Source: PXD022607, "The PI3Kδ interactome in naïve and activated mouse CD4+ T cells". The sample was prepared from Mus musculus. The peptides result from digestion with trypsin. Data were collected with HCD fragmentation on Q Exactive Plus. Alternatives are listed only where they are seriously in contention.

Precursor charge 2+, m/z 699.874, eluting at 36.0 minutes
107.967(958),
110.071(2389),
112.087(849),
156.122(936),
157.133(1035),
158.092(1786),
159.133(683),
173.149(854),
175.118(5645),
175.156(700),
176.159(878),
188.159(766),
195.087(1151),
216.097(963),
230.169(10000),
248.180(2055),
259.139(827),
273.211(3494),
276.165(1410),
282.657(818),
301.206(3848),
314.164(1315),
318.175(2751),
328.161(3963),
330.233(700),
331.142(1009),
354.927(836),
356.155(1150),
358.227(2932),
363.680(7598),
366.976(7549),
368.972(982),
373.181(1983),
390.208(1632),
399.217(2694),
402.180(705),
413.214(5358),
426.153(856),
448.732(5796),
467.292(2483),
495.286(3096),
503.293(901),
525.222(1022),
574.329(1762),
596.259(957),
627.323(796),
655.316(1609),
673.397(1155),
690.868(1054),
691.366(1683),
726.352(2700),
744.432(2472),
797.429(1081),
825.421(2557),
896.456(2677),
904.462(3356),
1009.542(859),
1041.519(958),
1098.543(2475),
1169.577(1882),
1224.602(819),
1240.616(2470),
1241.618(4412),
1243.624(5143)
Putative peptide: (tmt)-AGHC(cam)AVAINTR
Chance of being right: 99%
Monoisotopic mass: 1397.7401 Da | Intensity explained: 67% | Organism: Mus musculus | Measured neutral mass: 1397.733 Da | Residues whose order the peaks leave open: none
Ions assigned:
230.17 cleaved tag
363.68 b5^2+
448.73 b7^2+
175.12 y1
413.21 b6^2+
301.21 b1
273.21 a1
904.46 y8
495.29 b3
358.23 b2
726.35 b5
896.46 b7
825.42 b6
467.29 a3
1098.54 y10
744.43 y7
110.07 imm H
373.18 y3-17
158.09 y1-17
574.33 y5
691.37 parent-17^2+
390.21 y3
655.32 b4
276.17 y2
673.40 y6
195.09 internal GH
797.43 a6
690.87 parent-18^2+
331.14 internal C(cam)AV
216.10 internal NT
1041.52 y9
503.29 y4
1009.54 b8
426.15 internal GHC(cam)A
112.09 imm R-17
259.14 y2-17
627.32 a4
402.18 internal C(cam)AVA
330.23 a2